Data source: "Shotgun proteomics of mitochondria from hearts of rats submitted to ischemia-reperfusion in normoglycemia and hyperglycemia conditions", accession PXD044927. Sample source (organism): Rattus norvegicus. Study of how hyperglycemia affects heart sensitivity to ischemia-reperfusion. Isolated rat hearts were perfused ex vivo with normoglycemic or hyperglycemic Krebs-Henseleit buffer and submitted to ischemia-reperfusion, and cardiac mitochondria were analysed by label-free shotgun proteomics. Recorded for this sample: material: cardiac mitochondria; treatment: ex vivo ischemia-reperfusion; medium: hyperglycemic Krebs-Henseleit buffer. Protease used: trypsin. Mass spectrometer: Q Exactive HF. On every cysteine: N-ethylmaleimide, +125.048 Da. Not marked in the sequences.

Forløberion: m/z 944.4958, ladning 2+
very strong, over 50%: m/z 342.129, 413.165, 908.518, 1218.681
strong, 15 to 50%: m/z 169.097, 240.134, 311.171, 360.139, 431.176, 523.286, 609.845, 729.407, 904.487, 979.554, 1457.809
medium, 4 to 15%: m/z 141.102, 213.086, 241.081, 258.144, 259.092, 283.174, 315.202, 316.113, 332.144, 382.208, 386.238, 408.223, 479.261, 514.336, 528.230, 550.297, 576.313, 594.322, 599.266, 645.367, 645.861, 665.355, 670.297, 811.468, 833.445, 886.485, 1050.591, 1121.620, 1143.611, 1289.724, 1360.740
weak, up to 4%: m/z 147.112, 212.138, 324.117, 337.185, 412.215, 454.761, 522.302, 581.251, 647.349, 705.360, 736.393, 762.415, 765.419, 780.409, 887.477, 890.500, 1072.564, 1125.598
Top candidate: [Acetyl]-SETAPAAPAAAPPAEKAPAK
How sure: 99%
Molecular formula: C83H134N22O28; Theoretical neutral mass: 1886.9738 Da; Precursor mass error: +1.7 ppm; Matched intensity: 87%; Residues the ladder does not order: S1-E2, P13-E15, P18-A19
What each peak is:
141.10 → int. AP-CO
147.11 → y1
169.10 → int. AP
240.13 → int. APA
241.08 → b2-H2O
258.14 → int. EK
259.09 → b2
311.17 → int. APAA
315.20 → y3
332.14 → a3
337.19 → int. PAAP
342.13 → b3-H2O
360.14 → b3
386.24 → y4
408.22 → int. PAAPA
413.17 → b4-H2O
431.18 → b4
479.26 → int. PAAPAA
514.34 → y5
523.29 → int. PPAEK
528.23 → b5
581.25 → b6-H2O
594.32 → int. PPAEKA
599.27 → b6
609.85 → y13(2+)
645.37 → y14(2+)
670.30 → b7
729.41 → y16(2+)
811.47 → y8
890.50 → y9-H2O
908.52 → y9
979.55 → y10
1050.59 → y11
1121.62 → y12
1218.68 → y13
1289.72 → y14
1360.74 → y15
1457.81 → y16